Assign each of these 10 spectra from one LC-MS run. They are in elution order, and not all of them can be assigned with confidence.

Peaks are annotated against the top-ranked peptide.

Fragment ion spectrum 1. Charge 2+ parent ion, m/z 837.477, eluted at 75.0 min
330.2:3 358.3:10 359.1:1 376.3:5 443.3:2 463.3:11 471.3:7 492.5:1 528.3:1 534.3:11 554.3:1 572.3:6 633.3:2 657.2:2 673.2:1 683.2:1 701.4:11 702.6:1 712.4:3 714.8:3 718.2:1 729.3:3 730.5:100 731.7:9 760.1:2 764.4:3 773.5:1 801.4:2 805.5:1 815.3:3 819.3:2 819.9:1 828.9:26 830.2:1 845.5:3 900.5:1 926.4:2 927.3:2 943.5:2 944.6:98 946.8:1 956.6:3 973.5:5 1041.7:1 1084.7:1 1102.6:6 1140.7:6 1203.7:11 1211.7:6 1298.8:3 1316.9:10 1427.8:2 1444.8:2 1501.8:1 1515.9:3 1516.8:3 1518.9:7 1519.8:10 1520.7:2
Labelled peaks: 376.3 y1; 463.3 y2; 534.3 y3; 730.5 y5; 845.5 y6; 973.5 y7; 1102.6 y8; 1203.7 y9; 1316.9 y10; 358.3 b1; 471.3 b2; 572.3 b3; 701.4 b4; 944.6 b6; 1140.7 b8; 1211.7 b9; 712.4 y5-H2O; 956.6 y7-NH3; 330.2 a1; 443.3 a2; 801.4 a5; 359.1 b1 iso1
First choice: [TMT6plex]-QLTEQN[Deamidated]PVASK[TMT6plex]
Match confidence: 0.95
Modified residues: a TMT 6/10/11-plex tag on the N-terminus, deamidation on N6 and a TMT 6/10/11-plex tag on K11
Calculated monoisotopic mass: 1672.9401 Da
Share of listed intensity explained: 75%
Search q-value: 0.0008

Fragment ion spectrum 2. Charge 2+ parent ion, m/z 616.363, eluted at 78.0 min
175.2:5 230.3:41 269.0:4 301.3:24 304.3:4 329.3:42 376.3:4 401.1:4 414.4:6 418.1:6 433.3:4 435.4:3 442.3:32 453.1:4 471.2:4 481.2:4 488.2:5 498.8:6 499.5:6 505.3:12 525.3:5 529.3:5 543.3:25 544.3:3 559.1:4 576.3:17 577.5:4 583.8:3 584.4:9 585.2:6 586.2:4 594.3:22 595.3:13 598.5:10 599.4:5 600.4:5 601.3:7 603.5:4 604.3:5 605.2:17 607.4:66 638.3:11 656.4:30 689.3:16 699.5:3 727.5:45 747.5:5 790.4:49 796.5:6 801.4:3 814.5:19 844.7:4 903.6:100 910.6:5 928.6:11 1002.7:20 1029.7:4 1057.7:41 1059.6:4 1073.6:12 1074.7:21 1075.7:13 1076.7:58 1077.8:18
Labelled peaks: 175.2 y1; 304.3 y2; 418.1 y3; 505.3 y4; 576.3 y5; 689.3 y6; 790.4 y7; 903.6 y8; 329.3 b1; 442.3 b2; 543.3 b3; 656.4 b4; 727.5 b5; 814.5 b6; 928.6 b7; 1057.7 b8; 488.2 y4-NH3; 525.3 b3-H2O; 796.5 b6-H2O; 910.6 b7-H2O; 301.3 a1; 414.4 a2; 699.5 a5; 1029.7 a8; 607.4 p-H2O^2; 544.3 b3 iso1
First choice: [TMT6plex]-VLTLASNER
Match confidence: 0.99
Modified residues: a TMT 6/10/11-plex tag on the N-terminus
Calculated monoisotopic mass: 1230.7135 Da
Share of listed intensity explained: 61%
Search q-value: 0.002

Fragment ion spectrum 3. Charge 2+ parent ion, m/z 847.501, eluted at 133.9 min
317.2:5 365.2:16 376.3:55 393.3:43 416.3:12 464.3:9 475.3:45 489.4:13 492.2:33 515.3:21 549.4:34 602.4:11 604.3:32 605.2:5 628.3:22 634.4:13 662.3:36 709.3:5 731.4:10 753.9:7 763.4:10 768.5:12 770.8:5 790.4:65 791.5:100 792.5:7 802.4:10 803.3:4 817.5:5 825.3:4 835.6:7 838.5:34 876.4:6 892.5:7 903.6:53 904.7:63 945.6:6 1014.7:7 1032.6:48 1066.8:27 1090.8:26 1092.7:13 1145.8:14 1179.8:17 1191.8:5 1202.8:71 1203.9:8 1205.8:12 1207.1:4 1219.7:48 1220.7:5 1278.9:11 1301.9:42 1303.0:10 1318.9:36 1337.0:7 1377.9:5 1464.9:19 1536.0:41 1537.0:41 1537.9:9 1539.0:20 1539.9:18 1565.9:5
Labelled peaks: 376.3 y1; 475.3 y2; 604.3 y3; 790.4 y4; 903.6 y5; 1032.6 y6; 1145.8 y7; 1202.8 y8; 1301.9 y9; 393.3 b1; 492.2 b2; 549.4 b3; 662.3 b4; 791.5 b5; 904.7 b6; 1090.8 b7; 1219.7 b8; 1318.9 b9; 1014.7 y6-H2O; 365.2 a1; 464.3 a2; 634.4 a4; 1191.8 a8; 838.5 p-H2O^2; 605.2 y3 iso1; 792.5 b5 iso1; 1203.9 y8 iso1; 1220.7 b8 iso1; 1303.0 y9 iso1
First choice: [TMT6plex]-YVGIEIWQ[Deamidated]VK[TMT6plex]
Match confidence: 0.99
Modified residues: a TMT 6/10/11-plex tag on the N-terminus, deamidation on Q8 and a TMT 6/10/11-plex tag on K10
Calculated monoisotopic mass: 1692.9856 Da
Share of listed intensity explained: 69%
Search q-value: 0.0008

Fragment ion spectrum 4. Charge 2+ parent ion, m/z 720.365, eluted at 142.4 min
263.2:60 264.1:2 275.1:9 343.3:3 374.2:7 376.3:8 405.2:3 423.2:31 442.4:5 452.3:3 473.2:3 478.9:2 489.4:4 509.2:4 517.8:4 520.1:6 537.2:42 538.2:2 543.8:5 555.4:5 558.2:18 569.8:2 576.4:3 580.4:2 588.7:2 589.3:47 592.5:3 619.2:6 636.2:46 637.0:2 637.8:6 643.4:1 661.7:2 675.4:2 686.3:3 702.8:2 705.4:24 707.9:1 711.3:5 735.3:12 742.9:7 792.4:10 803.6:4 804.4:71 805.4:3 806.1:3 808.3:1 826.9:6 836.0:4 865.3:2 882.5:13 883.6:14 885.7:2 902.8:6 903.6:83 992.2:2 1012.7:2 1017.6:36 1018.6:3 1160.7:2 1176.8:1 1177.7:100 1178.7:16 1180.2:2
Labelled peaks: 263.2 y2; 423.2 y3; 537.2 y4; 636.2 y5; 735.3 y6; 882.5 y7; 558.2 b4; 705.4 b5; 804.4 b6; 903.6 b7; 1017.6 b8; 1177.7 b9; 405.2 y3-H2O; 374.2 a2; 538.2 y4 iso1; 805.4 b6 iso1; 1018.6 b8 iso1; 1178.7 b9 iso1
First choice: [TMT6plex]-DGGVFVVNC[Carbamidomethyl]PF
Match confidence: 0.99
Modified residues: a TMT 6/10/11-plex tag on the N-terminus and carbamidomethylation on C9
Calculated monoisotopic mass: 1438.7118 Da
Share of listed intensity explained: 72%
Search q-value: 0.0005

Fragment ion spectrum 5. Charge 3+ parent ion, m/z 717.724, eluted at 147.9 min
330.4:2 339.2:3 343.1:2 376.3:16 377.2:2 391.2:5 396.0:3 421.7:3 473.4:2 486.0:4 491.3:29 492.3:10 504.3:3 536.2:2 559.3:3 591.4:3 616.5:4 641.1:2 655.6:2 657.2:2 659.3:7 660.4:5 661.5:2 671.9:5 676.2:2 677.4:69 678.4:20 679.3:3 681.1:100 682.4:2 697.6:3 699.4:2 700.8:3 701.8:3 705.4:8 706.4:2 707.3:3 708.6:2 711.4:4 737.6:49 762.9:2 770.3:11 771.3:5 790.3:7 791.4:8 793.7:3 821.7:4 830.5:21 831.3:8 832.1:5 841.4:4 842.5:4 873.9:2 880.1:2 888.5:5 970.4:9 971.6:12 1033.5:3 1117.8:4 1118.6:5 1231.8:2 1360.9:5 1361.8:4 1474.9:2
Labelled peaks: 376.3 y1; 491.3 y2; 677.4 y3; 339.2 y3^2; 790.3 y4; 1033.5 y6; 770.3 b5; 841.4 b6; 970.4 b7; 1117.8 b8; 559.3 b8^2; 1231.8 b9; 616.5 b9^2; 681.1 b10^2; 737.6 b11^2; 830.5 b12^2; 659.3 y3-H2O; 377.2 y1 iso1; 492.3 y2 iso1; 678.4 y3 iso1; 771.3 b5 iso1
First choice: [TMT6plex]-IQEGIAEFNEIWDK[TMT6plex] as its M+1 isotope
Match confidence: 0.99
Modified residues: a TMT 6/10/11-plex tag on the N-terminus and a TMT 6/10/11-plex tag on K14
Calculated monoisotopic mass: 2149.1461 Da
Share of listed intensity explained: 71%
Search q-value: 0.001

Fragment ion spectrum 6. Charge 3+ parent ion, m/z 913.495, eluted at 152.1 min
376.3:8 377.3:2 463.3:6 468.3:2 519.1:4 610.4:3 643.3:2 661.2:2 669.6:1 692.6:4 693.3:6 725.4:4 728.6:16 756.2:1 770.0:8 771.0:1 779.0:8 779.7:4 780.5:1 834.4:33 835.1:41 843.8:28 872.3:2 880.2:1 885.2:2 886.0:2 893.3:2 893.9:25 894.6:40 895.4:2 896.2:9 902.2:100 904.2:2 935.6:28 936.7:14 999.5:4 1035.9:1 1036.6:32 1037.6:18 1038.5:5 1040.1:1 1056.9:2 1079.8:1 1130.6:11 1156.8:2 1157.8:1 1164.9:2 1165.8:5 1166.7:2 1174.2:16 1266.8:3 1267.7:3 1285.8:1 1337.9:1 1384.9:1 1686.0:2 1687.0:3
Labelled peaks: 376.3 y1; 463.3 y2; 725.4 y4; 935.6 y6; 1036.6 y7; 519.1 y7^2; 1165.8 y8; 1266.8 y9; 902.2 b15^2; 377.3 y1 iso1; 936.7 y6 iso1; 1037.6 y7 iso1; 1166.7 y8 iso1; 1267.7 y9 iso1
First choice: [TMT6plex]-VDPSQIGM[Oxidation]VEVATETPIDFSK[TMT6plex] as its M+1 isotope
Match confidence: 0.85
Not ruled out: something unlisted [0.15]
Modified residues: a TMT 6/10/11-plex tag on the N-terminus, oxidation on M8 and a TMT 6/10/11-plex tag on K21
Calculated monoisotopic mass: 2736.4297 Da
Share of listed intensity explained: 43%
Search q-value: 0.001

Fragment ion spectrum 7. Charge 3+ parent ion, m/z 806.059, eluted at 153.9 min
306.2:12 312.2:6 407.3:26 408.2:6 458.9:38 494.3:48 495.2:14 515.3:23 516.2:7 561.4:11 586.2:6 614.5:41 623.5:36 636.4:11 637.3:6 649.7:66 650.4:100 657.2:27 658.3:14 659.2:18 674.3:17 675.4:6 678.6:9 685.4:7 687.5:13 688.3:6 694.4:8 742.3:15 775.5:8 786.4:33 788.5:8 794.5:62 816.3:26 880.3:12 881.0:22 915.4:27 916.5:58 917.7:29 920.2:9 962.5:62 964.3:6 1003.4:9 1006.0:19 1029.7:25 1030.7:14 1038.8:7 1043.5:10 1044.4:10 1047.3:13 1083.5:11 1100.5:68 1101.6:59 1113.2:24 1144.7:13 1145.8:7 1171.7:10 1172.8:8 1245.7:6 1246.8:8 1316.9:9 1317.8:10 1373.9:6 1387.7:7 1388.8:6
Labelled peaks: none made
First choice: unidentified

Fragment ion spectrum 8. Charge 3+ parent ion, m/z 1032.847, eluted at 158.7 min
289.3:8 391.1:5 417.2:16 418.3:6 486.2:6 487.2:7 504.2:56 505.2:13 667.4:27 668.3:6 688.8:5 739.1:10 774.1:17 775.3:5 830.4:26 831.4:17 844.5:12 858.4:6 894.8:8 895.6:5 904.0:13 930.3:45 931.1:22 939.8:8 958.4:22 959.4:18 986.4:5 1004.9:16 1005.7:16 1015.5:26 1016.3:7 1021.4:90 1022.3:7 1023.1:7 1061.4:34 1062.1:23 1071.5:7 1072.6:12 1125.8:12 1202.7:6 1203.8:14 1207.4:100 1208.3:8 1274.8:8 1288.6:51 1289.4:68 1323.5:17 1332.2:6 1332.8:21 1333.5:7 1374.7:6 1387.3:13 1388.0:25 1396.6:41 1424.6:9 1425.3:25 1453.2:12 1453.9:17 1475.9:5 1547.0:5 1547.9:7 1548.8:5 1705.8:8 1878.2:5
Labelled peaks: 289.3 y3; 417.2 y4; 504.2 y5; 667.4 y6; 830.4 y7; 958.4 y8; 1071.5 y9; 858.4 b5; 986.4 b6; 688.8 b9^2; 1475.9 b10; 486.2 y5-H2O; 487.2 y5-NH3; 930.3 b15-H2O^2; 418.3 y4 iso1; 505.2 y5 iso1; 668.3 y6 iso1; 831.4 y7 iso1
First choice: [TMT6plex]-NQC[Carbamidomethyl]LLQFQDVASATAM[Oxidation]LQYYSQGGR as its M+2 isotope
Match confidence: 0.80
Not ruled out: [TMT6plex]-NQC[Carbamidomethyl]LLQFQ[Deamidated]DVASATAM[Oxidation]LQYYSQGGR as its M+1 isotope [0.05]; something unlisted [0.15]

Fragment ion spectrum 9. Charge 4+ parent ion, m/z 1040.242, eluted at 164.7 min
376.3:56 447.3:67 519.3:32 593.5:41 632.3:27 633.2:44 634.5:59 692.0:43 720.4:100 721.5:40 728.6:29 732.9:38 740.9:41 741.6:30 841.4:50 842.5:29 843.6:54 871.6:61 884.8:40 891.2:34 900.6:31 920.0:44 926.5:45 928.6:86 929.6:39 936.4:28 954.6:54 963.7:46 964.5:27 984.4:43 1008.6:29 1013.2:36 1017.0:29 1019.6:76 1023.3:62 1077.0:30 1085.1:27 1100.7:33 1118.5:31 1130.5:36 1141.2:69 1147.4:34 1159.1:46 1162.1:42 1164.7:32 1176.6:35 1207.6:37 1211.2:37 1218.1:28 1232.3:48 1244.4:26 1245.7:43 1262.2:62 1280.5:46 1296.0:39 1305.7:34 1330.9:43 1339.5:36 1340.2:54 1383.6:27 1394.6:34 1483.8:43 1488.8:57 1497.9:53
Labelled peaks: 376.3 y1; 447.3 y2; 633.2 y3; 720.4 y4; 1164.7 y8; 1077.0 y18^2; 1296.0 y21^2; 1339.5 y22^2; 728.6 b5; 841.4 b6; 928.6 b7; 1497.9 b26^2; 1008.6 b8-NH3; 721.5 y4 iso1; 842.5 b6 iso1; 929.6 b7 iso1
First choice: [TMT6plex]-C[Carbamidomethyl]PAGLLSPQDLVSC[Carbamidomethyl]DYLDSGC[Carbamidomethyl]N[Deamidated]GGNLGNSWSWAK[TMT6plex]
Match confidence: 0.55
Not ruled out: [TMT6plex]-C[Carbamidomethyl]PAGLLSPQDLVSC[Carbamidomethyl]DYLDSGC[Carbamidomethyl]NGGN[Deamidated]LGNSWSWAK[TMT6plex] [0.25]; something unlisted [0.20]

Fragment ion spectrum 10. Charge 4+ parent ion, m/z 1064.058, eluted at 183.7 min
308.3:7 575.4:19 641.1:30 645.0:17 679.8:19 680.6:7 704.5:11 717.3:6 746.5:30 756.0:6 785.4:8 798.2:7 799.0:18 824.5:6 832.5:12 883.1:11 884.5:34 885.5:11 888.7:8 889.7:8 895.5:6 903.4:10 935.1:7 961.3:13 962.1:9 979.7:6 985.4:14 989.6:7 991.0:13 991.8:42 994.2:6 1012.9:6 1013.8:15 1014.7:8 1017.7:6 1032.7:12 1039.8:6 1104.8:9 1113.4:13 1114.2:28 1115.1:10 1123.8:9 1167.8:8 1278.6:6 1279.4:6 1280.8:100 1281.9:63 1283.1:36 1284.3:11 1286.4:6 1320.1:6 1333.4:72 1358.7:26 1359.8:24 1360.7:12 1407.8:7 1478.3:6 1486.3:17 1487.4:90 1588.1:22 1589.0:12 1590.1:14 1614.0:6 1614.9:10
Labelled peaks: 832.5 y6; 903.4 y7; 1032.7 y8; 1358.7 y12; 679.8 y12^2; 824.5 y15^2; 1113.4 y21^2; 1486.3 y28^2; 884.5 b6; 1167.8 b9; 1280.8 b10; 641.1 b10^2; 1588.1 b13; 1013.8 b17^2; 1104.8 y21-H2O^2; 1281.9 b10 iso1; 1359.8 y12 iso1; 1589.0 b13 iso1
First choice: [TMT6plex]-LGQWAVPSVIPPLPPMLPPPGETTTSPASAEADNWELR as its M+2 isotope
Match confidence: 0.90
Modified residues: a TMT 6/10/11-plex tag on the N-terminus
Calculated monoisotopic mass: 4250.1925 Da
Share of listed intensity explained: 40%

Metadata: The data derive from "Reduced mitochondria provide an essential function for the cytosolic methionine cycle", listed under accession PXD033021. The origin of the sample is Paratrimastix pyriformis. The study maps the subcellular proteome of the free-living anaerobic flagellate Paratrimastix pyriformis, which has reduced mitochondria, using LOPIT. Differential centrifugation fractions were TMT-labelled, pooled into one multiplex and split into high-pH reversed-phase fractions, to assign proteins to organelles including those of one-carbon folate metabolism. Sample details: material: cells; tmt channels: differential centrifugation subcellular fractions (LOPIT). enzyme=trypsin. The peptide ions were fragmented by CID; the mass spectrometer was Orbitrap Fusion. Fragment m/z values are accurate only to about 0.5.